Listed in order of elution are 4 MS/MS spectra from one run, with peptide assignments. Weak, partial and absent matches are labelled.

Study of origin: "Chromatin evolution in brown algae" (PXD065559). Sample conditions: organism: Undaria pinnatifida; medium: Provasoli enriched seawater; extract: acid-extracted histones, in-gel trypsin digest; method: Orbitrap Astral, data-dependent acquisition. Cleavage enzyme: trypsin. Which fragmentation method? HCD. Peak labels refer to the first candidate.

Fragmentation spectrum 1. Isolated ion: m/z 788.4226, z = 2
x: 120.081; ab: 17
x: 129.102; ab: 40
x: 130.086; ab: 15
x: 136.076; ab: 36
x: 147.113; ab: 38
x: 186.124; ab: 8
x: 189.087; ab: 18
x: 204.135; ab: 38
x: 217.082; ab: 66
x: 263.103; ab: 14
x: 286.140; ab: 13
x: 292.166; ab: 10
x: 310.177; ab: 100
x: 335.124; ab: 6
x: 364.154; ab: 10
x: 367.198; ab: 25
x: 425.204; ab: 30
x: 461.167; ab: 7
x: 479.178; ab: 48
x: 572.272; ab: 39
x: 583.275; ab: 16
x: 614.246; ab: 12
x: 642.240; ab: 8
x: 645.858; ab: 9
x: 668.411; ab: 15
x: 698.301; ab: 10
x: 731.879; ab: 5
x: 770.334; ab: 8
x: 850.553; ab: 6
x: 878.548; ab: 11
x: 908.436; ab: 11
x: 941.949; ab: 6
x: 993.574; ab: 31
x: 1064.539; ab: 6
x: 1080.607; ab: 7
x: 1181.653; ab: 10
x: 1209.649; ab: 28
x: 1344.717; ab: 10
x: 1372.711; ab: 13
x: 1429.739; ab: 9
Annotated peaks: y1 = 147.113, y2 = 204.135, y3 = 367.198, y5 = 583.275, y6 = 698.301, y8 = 908.436, y9 = 1064.539, y11 2+ = 645.858, y13 2+ = 731.879, b3 = 286.140, b6 = 668.411, b8 = 878.548, b9 = 993.574, b10 = 1080.607, b11 = 1209.649, b12 = 1372.711, b13 = 1429.739, y1-H2O = 129.102, y1-NH3 = 130.086, y2-H2O = 186.124, a8 = 850.553, a11 = 1181.653, a12 = 1344.717, int(SE-CO) = 189.087, int(SE) = 217.082, Y immonium = 136.076
Putative IDs:
1. LGDILRPLN(deam)SEYGK - 99%
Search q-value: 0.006

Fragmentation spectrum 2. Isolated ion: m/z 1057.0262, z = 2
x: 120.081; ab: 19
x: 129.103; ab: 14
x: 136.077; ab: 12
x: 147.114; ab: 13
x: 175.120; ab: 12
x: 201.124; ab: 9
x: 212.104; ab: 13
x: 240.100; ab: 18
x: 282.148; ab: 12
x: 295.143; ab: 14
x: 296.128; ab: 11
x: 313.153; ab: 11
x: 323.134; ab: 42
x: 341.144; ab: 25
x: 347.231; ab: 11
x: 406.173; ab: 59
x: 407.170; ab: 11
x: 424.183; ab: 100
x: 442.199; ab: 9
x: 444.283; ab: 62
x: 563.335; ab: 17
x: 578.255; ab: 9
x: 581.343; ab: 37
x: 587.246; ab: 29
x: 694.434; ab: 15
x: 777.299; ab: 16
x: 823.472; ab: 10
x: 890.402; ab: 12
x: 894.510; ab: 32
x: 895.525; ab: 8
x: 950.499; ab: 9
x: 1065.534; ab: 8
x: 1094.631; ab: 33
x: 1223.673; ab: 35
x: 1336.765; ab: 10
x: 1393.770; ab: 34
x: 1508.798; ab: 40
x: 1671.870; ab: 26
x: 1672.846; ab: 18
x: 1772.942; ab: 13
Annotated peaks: y1 = 147.114, y3 = 347.231, y4 = 444.283, y5 = 581.343, y6 = 694.434, y7 = 823.472, y8 = 894.510, y10 = 1094.631, y11 = 1223.673, y12 = 1336.765, y13 = 1393.770, y14 = 1508.798, y15 = 1671.870, y16 = 1772.942, b2 = 240.100, b3 = 341.144, b4 = 442.199, b7 = 777.299, b8 = 890.402, y1-H2O = 129.103, y5-H2O = 563.335, b3-H2O = 323.134, b4-H2O = 424.183, b5-H2O = 587.246, a2 = 212.104, a3 = 313.153, int(SI) = 201.124, Y immonium = 136.077
Putative IDs:
1. (fo)-NPTTYDGLESIAEIHPSIK - 80%
2. NPTT(fo)YDGLESIAEIHPSIK - 5%

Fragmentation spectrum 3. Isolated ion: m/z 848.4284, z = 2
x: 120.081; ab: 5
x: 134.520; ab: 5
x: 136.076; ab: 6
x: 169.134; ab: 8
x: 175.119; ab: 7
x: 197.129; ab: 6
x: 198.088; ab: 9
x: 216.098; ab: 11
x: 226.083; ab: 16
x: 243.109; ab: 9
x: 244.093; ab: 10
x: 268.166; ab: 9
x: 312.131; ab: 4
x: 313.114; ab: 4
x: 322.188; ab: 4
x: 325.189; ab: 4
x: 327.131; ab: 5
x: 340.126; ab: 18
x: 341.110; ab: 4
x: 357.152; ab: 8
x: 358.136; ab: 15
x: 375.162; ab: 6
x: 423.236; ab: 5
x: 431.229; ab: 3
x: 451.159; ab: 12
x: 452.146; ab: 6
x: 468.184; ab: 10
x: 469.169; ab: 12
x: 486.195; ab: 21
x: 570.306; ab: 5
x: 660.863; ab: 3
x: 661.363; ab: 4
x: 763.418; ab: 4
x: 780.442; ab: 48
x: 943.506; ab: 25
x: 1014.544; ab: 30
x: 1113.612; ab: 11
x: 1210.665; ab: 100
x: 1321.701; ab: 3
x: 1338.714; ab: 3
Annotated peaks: y1 = 175.119, y2 = 322.188, y3 = 423.236, y4 = 570.306, y6 = 780.442, y7 = 943.506, y8 = 1014.544, y9 = 1113.612, y10 = 1210.665, y11 = 1338.714, b2 = 244.093, b3 = 358.136, b4 = 486.195, y6-NH3 = 763.418, y11-NH3 = 1321.701, y11-H2O 2+ = 660.863, b2-H2O = 226.083, b3-H2O = 340.126, b3-NH3 = 341.110, b4-H2O = 468.184, b4-NH3 = 469.169, a2 = 216.098, int(PV-CO) = 169.134, int(PV) = 197.129, int(NQ) = 243.109, int(PVA) = 268.166, int(QPV) = 325.189, int(PVAY) = 431.229, F immonium = 120.081, Y immonium = 136.076, y11-H2O 2+ isotope = 661.363
Putative IDs:
1. (fo)-NTNQPVAYPIFTFR - 75%
2. NT(fo)NQPVAYPIFTFR - 10%

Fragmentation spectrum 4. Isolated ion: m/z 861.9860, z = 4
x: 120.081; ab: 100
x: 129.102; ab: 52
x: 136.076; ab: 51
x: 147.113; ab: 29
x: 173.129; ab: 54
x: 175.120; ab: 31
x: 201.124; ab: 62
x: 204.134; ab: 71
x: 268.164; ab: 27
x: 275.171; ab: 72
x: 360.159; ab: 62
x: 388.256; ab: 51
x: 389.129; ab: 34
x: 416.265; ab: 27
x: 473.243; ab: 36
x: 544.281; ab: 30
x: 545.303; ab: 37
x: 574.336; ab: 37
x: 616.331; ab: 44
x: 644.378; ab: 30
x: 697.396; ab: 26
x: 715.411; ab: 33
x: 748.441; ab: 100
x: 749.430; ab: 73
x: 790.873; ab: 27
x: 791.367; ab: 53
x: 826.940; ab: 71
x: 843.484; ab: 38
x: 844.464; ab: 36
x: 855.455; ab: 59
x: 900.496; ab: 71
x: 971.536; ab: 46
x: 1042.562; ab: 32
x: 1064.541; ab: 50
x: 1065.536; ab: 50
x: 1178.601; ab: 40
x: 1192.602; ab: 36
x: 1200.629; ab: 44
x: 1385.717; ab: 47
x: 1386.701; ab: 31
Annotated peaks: y1 = 175.120, y4 = 416.265, y5 = 545.303, y6 = 644.378, y8 = 843.484, y9 = 900.496, y10 = 971.536, y11 = 1042.562, y13 = 1200.629, y15 = 1385.717, y18 2+ = 826.940, y19 2+ = 855.455, b2 = 201.124, b7 = 616.331, b8 = 715.411, b8-H2O = 697.396, a2 = 173.129
Putative IDs:
1. SIVSAASVIAAGLAVGLAAIGPGIGQGTAAGQAVEGIAR - 90%
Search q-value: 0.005